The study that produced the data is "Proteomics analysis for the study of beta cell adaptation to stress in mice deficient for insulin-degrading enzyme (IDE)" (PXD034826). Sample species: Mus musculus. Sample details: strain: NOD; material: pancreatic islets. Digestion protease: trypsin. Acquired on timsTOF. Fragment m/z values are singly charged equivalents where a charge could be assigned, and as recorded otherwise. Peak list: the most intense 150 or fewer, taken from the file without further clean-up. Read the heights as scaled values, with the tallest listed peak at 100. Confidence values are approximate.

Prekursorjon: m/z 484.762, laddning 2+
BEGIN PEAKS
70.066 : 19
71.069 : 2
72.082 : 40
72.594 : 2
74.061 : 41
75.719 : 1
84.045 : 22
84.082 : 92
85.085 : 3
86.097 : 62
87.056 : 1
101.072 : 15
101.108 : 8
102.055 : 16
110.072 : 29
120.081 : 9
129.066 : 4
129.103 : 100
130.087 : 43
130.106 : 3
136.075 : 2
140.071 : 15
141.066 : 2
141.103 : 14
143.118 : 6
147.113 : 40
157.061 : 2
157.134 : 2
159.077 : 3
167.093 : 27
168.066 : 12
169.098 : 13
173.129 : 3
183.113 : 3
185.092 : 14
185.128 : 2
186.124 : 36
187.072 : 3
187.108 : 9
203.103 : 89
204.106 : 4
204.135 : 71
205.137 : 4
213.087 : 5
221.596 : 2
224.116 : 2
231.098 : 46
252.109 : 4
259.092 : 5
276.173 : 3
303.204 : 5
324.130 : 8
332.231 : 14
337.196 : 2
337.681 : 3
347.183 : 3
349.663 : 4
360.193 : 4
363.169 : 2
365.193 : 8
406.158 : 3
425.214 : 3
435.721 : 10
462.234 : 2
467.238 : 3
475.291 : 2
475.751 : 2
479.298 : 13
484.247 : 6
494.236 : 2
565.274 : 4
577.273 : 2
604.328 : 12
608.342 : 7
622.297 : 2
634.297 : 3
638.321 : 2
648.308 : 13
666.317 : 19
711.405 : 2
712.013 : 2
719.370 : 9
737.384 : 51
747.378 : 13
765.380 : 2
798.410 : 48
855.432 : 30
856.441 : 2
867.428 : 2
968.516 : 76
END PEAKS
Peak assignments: Imm-V = 72.082 | Imm-T = 74.061 | Imm-E-H2O = 84.045 | Imm-K-NH3 = 84.082 | Imm-K-NH3 isotope = 85.085 | Imm-L/I = 86.097 | Imm-K = 101.108 | Imm-E = 102.055 | Imm-H = 110.072 | y(1)-H2O = 129.103 | y(1)-NH3 = 130.087 | y(1)-H2O isotope = 130.106 | a(2) = 143.118 | y(1) = 147.113 | y(2)-H2O = 186.124 | y(2)-NH3 = 187.108 | y(2) = 204.135 | y(2) isotope = 205.137 | y(3) = 303.204 | a(3) = 337.196 | b(3)-H2O = 347.183 | b(3) = 365.193 | y(5) = 475.291 | precursor-H2O 2+ = 475.751 | b(4) = 494.236 | b(5) = 565.274 | y(6) = 604.328 | b(6)-H2O = 648.308 | b(6) = 666.317 | b(7)-H2O = 747.378 | b(7) = 765.380 | y(7) = 798.410 | y(8) = 855.432 | y(8) isotope = 856.441 | precursor = 968.516
Possible peptides: {"LGH[+57.0215]EATVGK": "90%"}
Formula: C41H69N13O14; Calculated monoisotopic mass: 967.5087 Da; Intensity explained: 64%; Source protein: ATP-citrate synthase (Acly, Q91V92); Position in protein: 89-97; Taxon: Mus musculus; Observed mass: 967.509 Da; Order taken from the database: none